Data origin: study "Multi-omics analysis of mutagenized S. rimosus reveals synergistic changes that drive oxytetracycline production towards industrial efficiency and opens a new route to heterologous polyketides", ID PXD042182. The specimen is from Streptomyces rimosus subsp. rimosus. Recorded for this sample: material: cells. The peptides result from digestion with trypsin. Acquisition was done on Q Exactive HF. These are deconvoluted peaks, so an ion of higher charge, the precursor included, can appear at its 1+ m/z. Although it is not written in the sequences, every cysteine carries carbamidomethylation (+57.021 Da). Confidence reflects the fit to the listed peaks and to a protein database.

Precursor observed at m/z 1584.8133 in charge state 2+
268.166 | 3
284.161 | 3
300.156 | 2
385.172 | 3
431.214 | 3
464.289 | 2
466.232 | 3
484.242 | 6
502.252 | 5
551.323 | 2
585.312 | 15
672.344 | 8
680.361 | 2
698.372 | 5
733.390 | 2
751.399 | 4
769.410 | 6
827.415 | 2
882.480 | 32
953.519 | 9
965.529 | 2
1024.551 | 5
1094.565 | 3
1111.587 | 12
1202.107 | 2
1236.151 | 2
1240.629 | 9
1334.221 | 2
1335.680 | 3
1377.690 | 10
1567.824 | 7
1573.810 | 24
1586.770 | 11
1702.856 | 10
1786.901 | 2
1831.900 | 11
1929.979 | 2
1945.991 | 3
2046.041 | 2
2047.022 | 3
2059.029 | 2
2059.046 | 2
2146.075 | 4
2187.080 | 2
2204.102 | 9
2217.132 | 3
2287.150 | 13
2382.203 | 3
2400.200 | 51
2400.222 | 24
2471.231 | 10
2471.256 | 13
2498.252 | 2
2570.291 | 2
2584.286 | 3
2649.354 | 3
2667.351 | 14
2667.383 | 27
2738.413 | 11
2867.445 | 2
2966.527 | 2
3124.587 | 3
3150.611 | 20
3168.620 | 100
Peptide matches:
1) TTVEAPVAPVGTTIEEPVHESAAPLSPGQQR: very high
Mods: none
Share of listed intensity explained: 71%
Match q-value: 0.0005
Protein match: Linear gramicidin synthase subunit B (lgrB1, A0ABY3YSQ8)
Location: 953-983
Protein's organism: Streptomyces rimosus
Measured neutral mass: 3167.612 Da
Identified fragments: 585.312 y5 | 672.344 y6 | 882.480 y8 | 953.519 y9 | 1024.551 y10 | 1111.587 y11 | 1240.629 y12 | 1377.690 y13 | 1573.810 y15 | 1702.856 y16 | 1831.900 y17 | 2046.041 y19 | 2204.102 y21 | 2400.222 y23 | 2471.256 y24 | 2667.383 y26 | 2867.445 y28 | 2966.527 y29 | 431.214 b4 | 502.252 b5 | 698.372 b7 | 769.410 b8 | 965.529 b10 | 2287.150 b23 | 2738.413 b28 | 1094.565 y11-NH3 | 2187.080 y21-NH3 | 2382.203 y23-H2O | 2649.354 y26-H2O | 284.161 b3-H2O | 484.242 b5-H2O | 680.361 b7-H2O | 751.399 b8-H2O | 3168.620 prec | 268.166 internal APV | 300.156 internal VEA | 464.289 internal PVAPV